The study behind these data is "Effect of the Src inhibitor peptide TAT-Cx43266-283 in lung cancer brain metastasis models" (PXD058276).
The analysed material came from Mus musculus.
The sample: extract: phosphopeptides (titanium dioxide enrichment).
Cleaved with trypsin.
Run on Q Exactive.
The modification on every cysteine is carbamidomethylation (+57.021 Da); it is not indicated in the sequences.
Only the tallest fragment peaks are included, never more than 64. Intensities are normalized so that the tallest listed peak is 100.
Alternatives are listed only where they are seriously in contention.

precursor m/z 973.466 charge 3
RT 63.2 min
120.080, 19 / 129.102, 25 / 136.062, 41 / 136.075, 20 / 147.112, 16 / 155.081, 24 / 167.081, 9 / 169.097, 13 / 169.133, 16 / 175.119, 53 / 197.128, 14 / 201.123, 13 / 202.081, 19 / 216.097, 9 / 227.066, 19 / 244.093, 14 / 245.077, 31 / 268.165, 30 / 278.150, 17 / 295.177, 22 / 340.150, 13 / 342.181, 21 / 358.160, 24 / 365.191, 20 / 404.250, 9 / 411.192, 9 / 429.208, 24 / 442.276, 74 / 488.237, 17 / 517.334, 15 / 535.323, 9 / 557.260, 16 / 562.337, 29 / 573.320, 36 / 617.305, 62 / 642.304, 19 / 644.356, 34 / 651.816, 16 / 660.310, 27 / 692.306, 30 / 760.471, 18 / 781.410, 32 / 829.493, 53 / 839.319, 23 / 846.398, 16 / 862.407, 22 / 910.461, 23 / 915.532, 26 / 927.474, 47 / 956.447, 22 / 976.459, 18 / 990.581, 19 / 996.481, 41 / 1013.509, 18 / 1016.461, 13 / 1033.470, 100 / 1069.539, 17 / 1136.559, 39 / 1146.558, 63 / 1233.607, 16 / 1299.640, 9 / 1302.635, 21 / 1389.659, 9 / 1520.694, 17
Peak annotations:
immonium F	120.080
b2-H3PO4	167.081
y1	175.119
internal PVA	268.165
b3-H3PO4	295.177
internal ELD-H2O	340.150
internal PPF	342.181
internal ELD	358.160
internal PVAPVA	535.323
b6-H3PO4	562.337
b6-H2O	642.304
y12++	651.816
b6	660.310
y5	692.306
b9-H3PO4	829.493
y7	862.407
b9-NH3	910.461
b9	927.474
y8	976.459
y19++	996.481
y9-NH3	1016.461
y9	1033.470
y10	1146.558
y12	1302.635
y13	1389.659
Top hit: S[Phospho]PKPVAPVAPPFSSSSGVLGNGLCELDR (confidence 90%)
Mods: phosphorylation on S1
Calculated mass: 2917.4045 Da
Matched intensity: 45%
Bonds covered: 10 of 27
Precursor neutral mass: 2917.376 Da
Order not fixed by the main ion series: S1-A6, P7-A9, P10-S15, G17-V18, G22-L23, C24-D27